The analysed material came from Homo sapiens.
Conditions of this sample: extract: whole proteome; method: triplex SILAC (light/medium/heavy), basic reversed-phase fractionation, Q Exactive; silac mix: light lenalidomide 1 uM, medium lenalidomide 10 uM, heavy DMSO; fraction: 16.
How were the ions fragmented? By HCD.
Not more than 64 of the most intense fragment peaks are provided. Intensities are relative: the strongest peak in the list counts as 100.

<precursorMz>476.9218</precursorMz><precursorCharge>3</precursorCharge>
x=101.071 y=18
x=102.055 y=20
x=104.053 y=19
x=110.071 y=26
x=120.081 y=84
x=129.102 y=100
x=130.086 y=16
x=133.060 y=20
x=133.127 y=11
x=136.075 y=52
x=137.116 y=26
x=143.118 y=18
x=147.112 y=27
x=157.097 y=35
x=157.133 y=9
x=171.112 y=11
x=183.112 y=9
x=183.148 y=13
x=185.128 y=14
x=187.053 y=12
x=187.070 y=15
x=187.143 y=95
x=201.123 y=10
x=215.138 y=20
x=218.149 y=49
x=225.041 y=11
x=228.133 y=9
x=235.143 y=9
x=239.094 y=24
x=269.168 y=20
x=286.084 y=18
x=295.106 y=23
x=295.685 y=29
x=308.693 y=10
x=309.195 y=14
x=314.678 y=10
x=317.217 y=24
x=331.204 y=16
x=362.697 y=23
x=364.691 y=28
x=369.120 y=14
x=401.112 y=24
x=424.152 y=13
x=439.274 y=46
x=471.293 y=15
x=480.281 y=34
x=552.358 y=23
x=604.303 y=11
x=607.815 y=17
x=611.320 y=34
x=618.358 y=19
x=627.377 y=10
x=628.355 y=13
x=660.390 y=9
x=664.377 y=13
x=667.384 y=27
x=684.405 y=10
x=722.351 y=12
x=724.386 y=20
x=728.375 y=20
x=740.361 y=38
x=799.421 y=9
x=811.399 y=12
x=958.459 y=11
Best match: TLKQFAEMYVAK (very high)
Precursor error: -3.3 ppm; Matched intensity: 53%; Protein match: Elongation factor 2 (EEF2, P13639); Protein positions: 224-235; Order not fixed by the main ion series: T1-L2, K3-Q4
Annotation:
imm Q	101.071
imm E	102.055
imm M	104.053
imm F	120.081
y1-H2O	129.102
y1-NH3	130.086
imm Y	136.075
int(VA-CO)	143.118
y1	147.112
int(VA)	171.112
a2	187.143
y2-NH3	201.123
b2	215.138
y2	218.149
y3	317.217
int(EMY)	424.152
b4	471.293
y4	480.281
y10^2	607.815
y5	611.320
b5	618.358
y6-H2O	722.351
y6	740.361
y7	811.399
y8	958.459